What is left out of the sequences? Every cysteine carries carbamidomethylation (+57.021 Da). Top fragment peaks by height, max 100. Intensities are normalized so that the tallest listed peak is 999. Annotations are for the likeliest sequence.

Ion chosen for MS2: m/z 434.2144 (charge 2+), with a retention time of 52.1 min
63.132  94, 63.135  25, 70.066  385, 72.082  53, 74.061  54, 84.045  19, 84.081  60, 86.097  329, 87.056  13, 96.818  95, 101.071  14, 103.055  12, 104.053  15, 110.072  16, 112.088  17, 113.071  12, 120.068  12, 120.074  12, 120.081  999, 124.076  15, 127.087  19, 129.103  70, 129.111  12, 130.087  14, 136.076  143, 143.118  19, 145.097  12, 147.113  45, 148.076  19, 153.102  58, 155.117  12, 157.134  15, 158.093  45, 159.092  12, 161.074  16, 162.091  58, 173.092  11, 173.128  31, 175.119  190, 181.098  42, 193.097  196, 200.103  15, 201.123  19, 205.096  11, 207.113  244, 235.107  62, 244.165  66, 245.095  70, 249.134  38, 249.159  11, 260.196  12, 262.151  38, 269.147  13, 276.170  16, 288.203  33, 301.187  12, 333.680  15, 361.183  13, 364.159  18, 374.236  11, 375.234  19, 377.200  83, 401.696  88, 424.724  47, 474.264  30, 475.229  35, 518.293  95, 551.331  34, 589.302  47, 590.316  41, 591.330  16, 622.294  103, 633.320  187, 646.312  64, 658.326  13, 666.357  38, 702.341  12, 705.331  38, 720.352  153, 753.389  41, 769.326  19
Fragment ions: 147.11: y1+, 260.20: y2+, 374.24: y3+, 518.29: y5+, 633.32: y6+, 720.35: y7+, 235.11: b2+, 129.10: y1-H2O+, 130.09: y1-NH3+, 702.34: y7-H2O+, 207.11: a2+, 84.08: immonium K-NH3, 86.10: immonium L/I, 87.06: immonium N, 120.08: immonium F
Peptide candidates:
1) FSDGSNLK	near certain
Modifications: none
Calculated mass: 866.4134 Da
Bonds covered: 6 of 7
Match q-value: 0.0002
Order not shown by the fragments: G4-S5

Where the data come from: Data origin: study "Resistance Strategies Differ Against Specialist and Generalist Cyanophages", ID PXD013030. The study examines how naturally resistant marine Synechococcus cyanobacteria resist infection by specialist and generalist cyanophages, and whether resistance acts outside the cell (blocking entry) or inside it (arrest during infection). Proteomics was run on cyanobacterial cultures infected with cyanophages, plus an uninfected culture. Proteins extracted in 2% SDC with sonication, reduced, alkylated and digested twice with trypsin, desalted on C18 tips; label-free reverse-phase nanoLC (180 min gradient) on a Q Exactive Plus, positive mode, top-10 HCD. Sample details: organism: Synechococcus; treatment: uninfected. Protease used: trypsin. Acquired with HCD fragmentation.